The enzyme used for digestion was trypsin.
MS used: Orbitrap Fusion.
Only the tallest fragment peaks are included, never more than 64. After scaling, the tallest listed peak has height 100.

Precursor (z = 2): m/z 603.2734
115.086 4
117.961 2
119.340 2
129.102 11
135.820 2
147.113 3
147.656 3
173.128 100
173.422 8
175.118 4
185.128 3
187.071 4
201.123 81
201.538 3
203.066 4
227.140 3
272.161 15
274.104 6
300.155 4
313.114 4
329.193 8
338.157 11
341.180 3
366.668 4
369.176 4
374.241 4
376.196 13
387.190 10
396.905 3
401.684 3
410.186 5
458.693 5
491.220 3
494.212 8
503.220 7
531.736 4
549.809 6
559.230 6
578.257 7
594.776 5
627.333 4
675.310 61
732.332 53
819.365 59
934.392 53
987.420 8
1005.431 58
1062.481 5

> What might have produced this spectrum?
SLADSGPSDNSR
Match confidence: almost certain

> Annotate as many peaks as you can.
a2 at 173.128; y1 at 175.118; internal LA at 185.128; internal AD at 187.071; b2 at 201.123; internal DS at 203.066; b3 at 272.161; internal ADS at 274.104; internal LAD at 300.155; y6²⁺ at 338.157; y7²⁺ at 366.668; b4-H2O at 369.176; y3 at 376.196; b4 at 387.190; y8²⁺ at 410.186; y9-H2O²⁺ at 458.693; y4 at 491.220; y10-H2O²⁺ at 494.212; y10²⁺ at 503.220; y5 at 578.257; y6 at 675.310; y7 at 732.332; y8 at 819.365; y9 at 934.392; y10-H2O at 987.420; y10 at 1005.431

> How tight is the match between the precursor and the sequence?
The m/z calculates to 603.2733, so the error is +0.2 ppm.

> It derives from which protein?
Carbamoyl phosphate synthase small chain (carA, A0ABV1DCT0, Enterocloster hominis), residues 169 to 180.

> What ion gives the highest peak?
The ion a2 accounts for m/z 173.128: the first 2 residues (SL), charge 1+, minus CO.

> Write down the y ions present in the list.
y1, y3, y4, y5, y6, y7, y8, y9 and y10.